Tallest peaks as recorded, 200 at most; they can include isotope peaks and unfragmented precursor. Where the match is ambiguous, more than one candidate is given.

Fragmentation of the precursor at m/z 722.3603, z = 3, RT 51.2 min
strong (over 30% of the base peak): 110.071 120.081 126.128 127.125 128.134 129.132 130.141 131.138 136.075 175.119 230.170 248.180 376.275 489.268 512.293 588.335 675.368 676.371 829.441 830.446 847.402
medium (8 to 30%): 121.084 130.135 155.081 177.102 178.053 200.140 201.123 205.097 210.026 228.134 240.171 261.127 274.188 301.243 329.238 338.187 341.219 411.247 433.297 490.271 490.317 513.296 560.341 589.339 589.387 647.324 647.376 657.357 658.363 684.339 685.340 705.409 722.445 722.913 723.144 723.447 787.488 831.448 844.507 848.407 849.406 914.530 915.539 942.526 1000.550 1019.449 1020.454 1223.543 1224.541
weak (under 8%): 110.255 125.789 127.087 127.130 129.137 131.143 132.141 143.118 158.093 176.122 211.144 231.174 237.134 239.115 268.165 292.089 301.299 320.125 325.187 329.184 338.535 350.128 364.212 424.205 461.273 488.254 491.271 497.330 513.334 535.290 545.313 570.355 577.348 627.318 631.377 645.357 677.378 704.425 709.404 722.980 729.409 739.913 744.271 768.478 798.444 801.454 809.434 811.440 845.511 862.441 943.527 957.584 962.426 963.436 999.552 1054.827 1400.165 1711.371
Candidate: (+229.16)-VC(+57.02)VSPGIGFGDYGDTHVR [99%]
Modifications: a TMT 6/10/11-plex tag on the N-terminus and carbamidomethylation on C2 | Molecular formula: C92[13C]4H146N25[15N]O29S | Theoretical neutral mass: 2164.0574 Da | Explained intensity: 76% | Backbone bonds with an ion: 16 of 17 | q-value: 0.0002 | Precursor neutral mass: 2164.059 Da
Explained peaks: reporter = 128.13; imm F = 120.08; b4 = 675.37; y4 = 512.29; cleaved tag = 230.17; reporter = 131.14; b6 = 829.44; b2 = 489.27; reporter = 130.14; reporter = 129.13; reporter = 127.13; b3 = 588.34; y7 = 847.40; imm Y = 136.08; b6 iso1 = 830.45; reporter = 126.13; y1 = 175.12; b4 iso1 = 676.37; imm H = 110.07; y9 = 1019.45; y6 = 684.34; b4-18 = 657.36; int PG = 155.08; a3 = 560.34; int GF-28 = 177.10; y7 iso1 = 848.41; y9 iso1 = 1020.45; b1 = 329.24; a1 = 301.24; int GIG = 228.13; y2 = 274.19; int GF = 205.10; y11 = 1223.54; b2 iso1 = 490.27; b6 iso2 = 831.45; b3 iso1 = 589.34; y11 iso1 = 1224.54; y4 iso1 = 513.30; y3 = 411.25; b4-18 iso1 = 658.36; imm F iso1 = 121.08; a7 = 914.53; y6 iso1 = 685.34; a7 iso1 = 915.54; b7 = 942.53; reporter = 130.14; a4 = 647.38; y7 iso2 = 849.41; reporter = 129.14; b8 = 999.55; y1-17 = 158.09; int PG-28 = 127.09; b7 iso1 = 943.53; y8 = 962.43; y5 = 627.32; reporter = 127.13; y8 iso1 = 963.44; b2 iso2 = 491.27; int PGI = 268.17; int PGIG = 325.19; int HV = 237.13; int TH = 239.12; reporter = 131.14; y7^2 = 424.21; int FGD = 320.13; b4 iso2 = 677.38; a2 = 461.27; y1 iso1 = 176.12; cleaved tag iso1 = 231.17; reporter iso1 = 132.14; b6-18 = 811.44

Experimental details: Protease used: trypsin.